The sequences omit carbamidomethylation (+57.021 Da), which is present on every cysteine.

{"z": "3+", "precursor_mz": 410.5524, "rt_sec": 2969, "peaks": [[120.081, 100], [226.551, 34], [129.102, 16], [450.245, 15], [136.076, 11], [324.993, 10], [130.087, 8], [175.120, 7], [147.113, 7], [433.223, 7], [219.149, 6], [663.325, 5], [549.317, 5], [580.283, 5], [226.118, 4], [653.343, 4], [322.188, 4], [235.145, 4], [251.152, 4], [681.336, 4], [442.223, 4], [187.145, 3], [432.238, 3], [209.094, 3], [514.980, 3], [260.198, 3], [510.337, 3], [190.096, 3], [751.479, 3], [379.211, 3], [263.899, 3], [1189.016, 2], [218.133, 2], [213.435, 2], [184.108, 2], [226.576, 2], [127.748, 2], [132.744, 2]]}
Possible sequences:
  FREFTVQFR - 99%
Mods: none | Precursor error: +0.1 ppm | Matched intensity: 51% | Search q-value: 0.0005 | Protein match: dynamin GTPase (FOMPIDRAFT_1023297, S8FT84) | Residues: 551-559
Peaks accounted for: y(1) (175.120); y(2) (322.188); y(3) (450.245); y(4) (549.317); b(3) (433.223); b(4) (580.283); b(5) (681.336); y(3)-H2O (432.238); b(5)-H2O (663.325); a(5) (653.343); immonium F (120.081)

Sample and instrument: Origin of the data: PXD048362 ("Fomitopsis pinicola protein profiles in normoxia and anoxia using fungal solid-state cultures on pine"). Material from Fomitopsis pinicola was analysed. The proteins had been digested by trypsin. MS/MS acquired on Orbitrap Exploris 480.